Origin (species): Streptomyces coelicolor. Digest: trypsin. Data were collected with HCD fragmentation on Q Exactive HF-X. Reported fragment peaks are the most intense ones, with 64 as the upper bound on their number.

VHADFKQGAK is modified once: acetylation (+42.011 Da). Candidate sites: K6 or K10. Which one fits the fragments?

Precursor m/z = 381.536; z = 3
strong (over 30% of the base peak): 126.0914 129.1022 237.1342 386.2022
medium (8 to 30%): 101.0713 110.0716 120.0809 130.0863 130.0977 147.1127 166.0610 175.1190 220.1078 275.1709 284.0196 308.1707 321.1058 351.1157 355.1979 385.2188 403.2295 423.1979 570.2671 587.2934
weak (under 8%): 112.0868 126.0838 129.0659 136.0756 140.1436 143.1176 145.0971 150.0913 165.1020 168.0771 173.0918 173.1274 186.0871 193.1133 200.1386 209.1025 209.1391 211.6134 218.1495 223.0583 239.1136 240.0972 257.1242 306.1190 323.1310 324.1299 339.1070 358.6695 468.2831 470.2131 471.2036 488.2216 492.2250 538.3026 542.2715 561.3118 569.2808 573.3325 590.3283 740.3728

The modification must be on K6, not on K10, to fit y1 at 147.1127, y3 at 275.1709 and y4 at 403.2295. VHADFK(+42.01)QGAK, modified at K6.

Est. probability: 99%
Ion assignments: 101.07 (immonium Q), 110.07 (immonium H), 120.08 (immonium F), 126.09 (immonium K(ac)-NH3), 129.10 (y1-H2O), 130.09 (y1-NH3), 143.12 (immonium K(ac)), 147.11 (y1), 200.14 (y2-H2O), 209.14 (a2), 218.15 (y2), 237.13 (b2), 257.12 (internal-QGA), 275.17 (y3), 308.17 (b3), 324.13 (internal-HAD), 385.22 (y4-H2O), 386.20 (y4-NH3), 403.23 (y4), 423.20 (b4), 542.27 (a5), 570.27 (b5), 573.33 (y5), 740.37 (b6)